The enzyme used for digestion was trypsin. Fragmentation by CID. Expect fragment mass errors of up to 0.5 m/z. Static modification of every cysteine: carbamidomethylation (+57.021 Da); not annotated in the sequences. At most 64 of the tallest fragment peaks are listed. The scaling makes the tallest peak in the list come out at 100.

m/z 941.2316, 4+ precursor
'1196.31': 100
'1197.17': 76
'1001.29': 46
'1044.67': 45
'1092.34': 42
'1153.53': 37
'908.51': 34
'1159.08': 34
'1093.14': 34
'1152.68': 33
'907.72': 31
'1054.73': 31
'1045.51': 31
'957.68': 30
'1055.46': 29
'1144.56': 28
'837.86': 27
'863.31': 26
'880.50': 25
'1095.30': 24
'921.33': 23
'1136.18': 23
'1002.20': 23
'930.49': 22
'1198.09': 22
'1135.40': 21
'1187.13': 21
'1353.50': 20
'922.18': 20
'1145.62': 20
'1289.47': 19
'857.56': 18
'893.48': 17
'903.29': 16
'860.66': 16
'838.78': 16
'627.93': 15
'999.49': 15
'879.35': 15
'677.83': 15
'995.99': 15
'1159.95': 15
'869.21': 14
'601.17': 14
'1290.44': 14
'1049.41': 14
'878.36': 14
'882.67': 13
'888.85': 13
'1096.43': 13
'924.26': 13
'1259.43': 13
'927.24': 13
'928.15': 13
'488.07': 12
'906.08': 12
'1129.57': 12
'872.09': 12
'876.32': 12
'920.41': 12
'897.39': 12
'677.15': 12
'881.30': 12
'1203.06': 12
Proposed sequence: SSIAELN(deam)NNIQSVSDTSSVTFQYLTLLKDMWKK [very low, 20%] / SSIAELNN(deam)NIQSVSDTSSVTFQYLTLLKDMWKK [very low, 20%] / SSIAELNNN(deam)IQSVSDTSSVTFQYLTLLKDMWKK [very low, 15%] / SSIAELNNNIQSVSDTSSVTFQYLTLLKDMWKK at M+1 [very low, 10%] / none of these [very low, 35%]
Neutral mass: 3760.897 Da
Peak assignments, assuming the first:
m/z 488.07: b5
m/z 601.17: b6
m/z 837.86: b16²⁺
m/z 857.56: y13²⁺
m/z 930.49: y7-H2O
m/z 957.68: y15²⁺
m/z 1001.29: y16²⁺
m/z 1044.67: y17²⁺
m/z 1054.73: y27³⁺
m/z 1092.34: y28³⁺
m/z 1095.30: y18²⁺
m/z 1135.40: y29³⁺
m/z 1152.68: y19²⁺
m/z 1153.53: b22-H2O²⁺
m/z 1159.08: y30³⁺
m/z 1196.31: y20²⁺
m/z 1289.47: y22²⁺